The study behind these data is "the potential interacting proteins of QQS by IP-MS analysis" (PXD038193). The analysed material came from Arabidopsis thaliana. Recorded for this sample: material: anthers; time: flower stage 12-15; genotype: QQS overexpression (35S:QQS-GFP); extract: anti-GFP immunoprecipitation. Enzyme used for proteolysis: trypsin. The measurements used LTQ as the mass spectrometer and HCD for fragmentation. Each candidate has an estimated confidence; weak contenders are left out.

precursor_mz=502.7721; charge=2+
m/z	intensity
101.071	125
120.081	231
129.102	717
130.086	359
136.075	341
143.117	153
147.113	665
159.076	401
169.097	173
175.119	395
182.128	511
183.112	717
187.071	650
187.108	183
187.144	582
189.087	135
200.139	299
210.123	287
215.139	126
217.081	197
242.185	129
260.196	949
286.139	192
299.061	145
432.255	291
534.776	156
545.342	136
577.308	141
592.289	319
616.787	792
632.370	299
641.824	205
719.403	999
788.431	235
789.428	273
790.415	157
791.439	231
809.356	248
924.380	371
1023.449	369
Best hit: DAVSSIVASR (secure)
Chemical formula: C41H73N13O16 | Monoisotopic mass: 1003.5298 Da | Precursor mass error: -0.2 ppm | Share of listed intensity explained: 24% | Cleavages seen: 6 of 9 | Precursor neutral mass: 1003.530 Da | Order taken from the database: D1-A2, V7-S9
Annotated peaks: {"a2+": 159.076, "y1+": 175.119, "b2+": 187.071, "b3+": 286.139, "y4+": 432.255, "y5+": 545.342, "y6+": 632.370, "y7+": 719.403}